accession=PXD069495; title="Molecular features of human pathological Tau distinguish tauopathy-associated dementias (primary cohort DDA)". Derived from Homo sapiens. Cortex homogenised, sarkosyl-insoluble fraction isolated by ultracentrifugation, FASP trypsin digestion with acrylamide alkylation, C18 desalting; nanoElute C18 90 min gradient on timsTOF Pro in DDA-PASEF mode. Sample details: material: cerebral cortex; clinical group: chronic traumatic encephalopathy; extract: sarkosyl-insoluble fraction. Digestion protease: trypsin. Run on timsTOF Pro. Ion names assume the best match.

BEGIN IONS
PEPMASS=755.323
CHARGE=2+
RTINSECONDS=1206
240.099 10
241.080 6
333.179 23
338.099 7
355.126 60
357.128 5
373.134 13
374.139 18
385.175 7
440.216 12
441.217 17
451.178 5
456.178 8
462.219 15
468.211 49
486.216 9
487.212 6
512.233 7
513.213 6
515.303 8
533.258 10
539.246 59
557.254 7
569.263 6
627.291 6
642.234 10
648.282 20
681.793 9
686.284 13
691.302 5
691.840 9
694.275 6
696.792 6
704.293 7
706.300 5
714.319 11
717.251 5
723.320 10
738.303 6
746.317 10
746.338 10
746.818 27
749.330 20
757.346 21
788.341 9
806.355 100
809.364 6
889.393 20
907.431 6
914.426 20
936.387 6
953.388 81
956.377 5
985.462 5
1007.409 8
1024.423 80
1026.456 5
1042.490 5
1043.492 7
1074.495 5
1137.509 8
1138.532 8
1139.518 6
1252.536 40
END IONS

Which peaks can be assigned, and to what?
mz,ion
333.179,y3
462.219,y4
533.258,y5
648.282,y6
749.330,y7
806.355,y8
953.388,y9
1024.423,y10
1137.509,y11
569.263,y11²⁺
1252.536,y12
373.134,b3
486.216,b4
557.254,b5
704.293,b6
788.341,y8-H2O
889.393,y9-CH4SO
1007.409,y10-NH3
681.793,y13-H2O²⁺
240.099,b2-H2O
241.080,b2-NH3
355.126,b3-H2O
468.211,b4-H2O
539.246,b5-H2O
686.284,b6-H2O
723.320,parent-CH4SO²⁺
746.317,parent-H2O²⁺
746.818,parent-NH3²⁺

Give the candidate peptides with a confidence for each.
{"EQDLAM[+15.9949]GTDAEGEK": 0.99}

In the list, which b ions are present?
b3, b4, b5 and b6.

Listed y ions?
y3, y4, y5, y6, y7, y8, y9, y10, y11 and y12.

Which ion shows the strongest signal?
The peak at m/z 806.355 comes from y8, that is, the last 8 residues (GTDAEGEK), charge 1+.

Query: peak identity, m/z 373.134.
That's b3 at m/z 373.134, in other words the first 3 residues (EQD), charge 1+.